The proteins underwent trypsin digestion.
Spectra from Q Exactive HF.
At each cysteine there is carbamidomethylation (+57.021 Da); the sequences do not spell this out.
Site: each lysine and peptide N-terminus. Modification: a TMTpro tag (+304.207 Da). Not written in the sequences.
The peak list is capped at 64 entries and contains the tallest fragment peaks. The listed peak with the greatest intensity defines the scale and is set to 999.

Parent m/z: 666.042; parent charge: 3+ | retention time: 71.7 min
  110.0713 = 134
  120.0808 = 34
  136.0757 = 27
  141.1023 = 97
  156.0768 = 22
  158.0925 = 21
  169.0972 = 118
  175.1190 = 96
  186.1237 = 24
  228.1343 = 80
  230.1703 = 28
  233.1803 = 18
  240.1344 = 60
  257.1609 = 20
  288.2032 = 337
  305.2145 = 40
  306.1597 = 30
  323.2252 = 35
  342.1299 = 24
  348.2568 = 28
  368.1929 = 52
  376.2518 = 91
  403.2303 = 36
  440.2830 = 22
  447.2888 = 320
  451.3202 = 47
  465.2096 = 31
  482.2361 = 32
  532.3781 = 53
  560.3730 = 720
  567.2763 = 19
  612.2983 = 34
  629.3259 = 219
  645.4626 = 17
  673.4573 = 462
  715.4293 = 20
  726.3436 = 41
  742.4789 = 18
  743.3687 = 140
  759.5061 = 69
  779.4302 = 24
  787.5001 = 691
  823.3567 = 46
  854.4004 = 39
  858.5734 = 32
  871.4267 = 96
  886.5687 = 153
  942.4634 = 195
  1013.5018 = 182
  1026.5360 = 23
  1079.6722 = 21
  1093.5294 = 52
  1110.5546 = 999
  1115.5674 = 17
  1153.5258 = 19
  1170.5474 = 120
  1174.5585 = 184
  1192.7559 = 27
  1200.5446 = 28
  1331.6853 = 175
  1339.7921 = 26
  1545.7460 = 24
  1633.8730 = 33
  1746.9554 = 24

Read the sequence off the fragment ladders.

Given a precursor m/z of 666.042 and a charge of 3+, the neutral mass equals 1995.104 Da.

The y series is read from the C-terminus and starts from water plus a proton (19.018):
y1 175.1190: +156.1012 = R
y2 288.2032: +113.0842 = L/I
y3 403.2303: +115.0271 = D
y5 629.3259: +226.0956 = maybe E + P; order not shown
y6 743.3687: +114.0428 = N
y7 871.4267: +128.0580 = Q
y8 942.4634: +71.0367 = A
y9 1013.5018: +71.0384 = A
y10 1110.5546: +97.0528 = P
End of the y ladder to MH+: 885.56 = an unread stretch

b ions read from the N-terminal end; the starting point is a proton (1.007):
b1 376.2518: +375.2445 = A with the terminal +304.21
b2 447.2888: +71.0370 = A
b3 560.3730: +113.0842 = L/I
b4 673.4573: +113.0843 = L/I
b5 787.5001: +114.0428 = N
b6 886.5687: +99.0686 = V

So far the sequence reads AALLNVPAAQN(226.0956 Da)DLR, with masses in place of the unread parts. Leu and Ile weigh the same, so both are written L.

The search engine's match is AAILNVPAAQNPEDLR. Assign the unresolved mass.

226.0956 Da is PE, whose residues add up to 226.095.
Peptide mass: 1995.107 Da (calculated).

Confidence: 0.99
Assignments:
| m/z | ion |
|---|---|
| 175.1190 | y1 |
| 288.2032 | y2 |
| 403.2303 | y3 |
| 629.3259 | y5 |
| 743.3687 | y6 |
| 871.4267 | y7 |
| 942.4634 | y8 |
| 1013.5018 | y9 |
| 1110.5546 | y10 |
| 376.2518 | b1 |
| 447.2888 | b2 |
| 560.3730 | b3 |
| 673.4573 | b4 |
| 787.5001 | b5 |
| 886.5687 | b6 |
| 158.0925 | y1-NH3 |
| 612.2983 | y5-NH3 |
| 306.1597 | y5-H2O++ |
| 726.3436 | y6-NH3 |
| 854.4004 | y7-NH3 |
| 1093.5294 | y10-NH3 |
| 348.2568 | a1 |
| 532.3781 | a3 |
| 645.4626 | a4 |
| 759.5061 | a5 |
| 858.5734 | a6 |
| 141.1023 | int. PA-CO |
| 169.0972 | int. PA |
| 228.1343 | int. LN |
| 240.1344 | int. PAA |
| 342.1299 | int. PED |
| 368.1929 | int. PAAQ |
| 482.2361 | int. PAAQN |
| 305.2145 | tag ion |